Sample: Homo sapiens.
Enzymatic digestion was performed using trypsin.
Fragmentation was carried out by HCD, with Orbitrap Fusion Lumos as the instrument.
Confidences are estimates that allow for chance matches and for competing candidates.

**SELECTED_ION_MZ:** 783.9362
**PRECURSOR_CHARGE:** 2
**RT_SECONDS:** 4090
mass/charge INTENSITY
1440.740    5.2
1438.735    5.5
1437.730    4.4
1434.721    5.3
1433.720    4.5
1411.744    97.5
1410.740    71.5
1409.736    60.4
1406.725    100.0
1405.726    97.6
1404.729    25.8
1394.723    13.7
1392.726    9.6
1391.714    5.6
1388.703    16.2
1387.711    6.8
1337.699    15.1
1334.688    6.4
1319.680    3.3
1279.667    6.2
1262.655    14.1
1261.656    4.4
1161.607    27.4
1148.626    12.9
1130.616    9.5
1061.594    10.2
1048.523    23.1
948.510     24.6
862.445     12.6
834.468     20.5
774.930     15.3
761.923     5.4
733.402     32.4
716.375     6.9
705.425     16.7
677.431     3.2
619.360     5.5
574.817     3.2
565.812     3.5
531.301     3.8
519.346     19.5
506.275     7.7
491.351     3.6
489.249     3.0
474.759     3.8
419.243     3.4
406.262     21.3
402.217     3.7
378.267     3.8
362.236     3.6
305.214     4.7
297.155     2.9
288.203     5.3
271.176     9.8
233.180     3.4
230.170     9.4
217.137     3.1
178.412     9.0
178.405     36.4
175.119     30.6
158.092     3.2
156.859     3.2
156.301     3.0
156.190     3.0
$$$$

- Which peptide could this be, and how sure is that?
  - [+304.2071]-TLWENLSMIR [0.99]

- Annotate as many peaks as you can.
  158.092 -> y1-NH3, 175.119 -> y1, 271.176 -> y2-NH3, 288.203 -> y2, 305.214 -> whole tag, 378.267 -> a1, 402.217 -> y3-NH3, 406.262 -> b1, 419.243 -> y3, 489.249 -> y4-NH3, 491.351 -> a2, 506.275 -> y4, 519.346 -> b2, 619.360 -> y5, 677.431 -> a3, 705.425 -> b3, 716.375 -> y6-NH3, 733.402 -> y6, 774.930 -> p-H2O++, 834.468 -> b4, 862.445 -> y7, 948.510 -> b5, 1048.523 -> y8, 1061.594 -> b6, 1130.616 -> b7-H2O, 1148.626 -> b7, 1161.607 -> y9, 1261.656 -> b8-H2O, 1279.667 -> b8

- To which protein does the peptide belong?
  DNA-binding protein SATB1 (SATB1, Q01826), residues 544 to 553.

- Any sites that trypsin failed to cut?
  It has none.

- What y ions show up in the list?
  y1, y2, y3, y4, y5, y6, y7, y8 and y9.